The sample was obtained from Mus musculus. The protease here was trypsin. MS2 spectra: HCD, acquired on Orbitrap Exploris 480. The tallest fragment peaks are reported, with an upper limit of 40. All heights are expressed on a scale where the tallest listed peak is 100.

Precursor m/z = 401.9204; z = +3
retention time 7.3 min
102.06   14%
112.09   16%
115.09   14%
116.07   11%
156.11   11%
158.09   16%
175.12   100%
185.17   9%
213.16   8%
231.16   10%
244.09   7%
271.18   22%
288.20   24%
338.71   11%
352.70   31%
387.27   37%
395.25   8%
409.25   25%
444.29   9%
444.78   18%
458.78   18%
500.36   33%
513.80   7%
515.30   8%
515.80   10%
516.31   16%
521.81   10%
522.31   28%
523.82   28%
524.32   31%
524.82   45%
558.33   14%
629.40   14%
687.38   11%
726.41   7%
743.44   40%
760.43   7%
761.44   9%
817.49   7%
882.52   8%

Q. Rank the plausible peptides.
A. (tmtpro)-RNELVIR
Conf.: very high, 99%

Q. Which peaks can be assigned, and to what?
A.
ion	m/z
Imm-E	102.06
Imm-R-NH3	112.09
y1-NH3	158.09
y1	175.12
LV-CO internal	185.17
LV internal	213.16
b1^2+	231.16
NE internal	244.09
y2-NH3	271.18
y2	288.20
b3^2+	352.70
y3	387.27
b4^2+	409.25
b5^2+	458.78
y4	500.36
b2-NH3	558.33
y5	629.40
b3-NH3	687.38
y6-NH3	726.41
y6	743.44
b4	817.49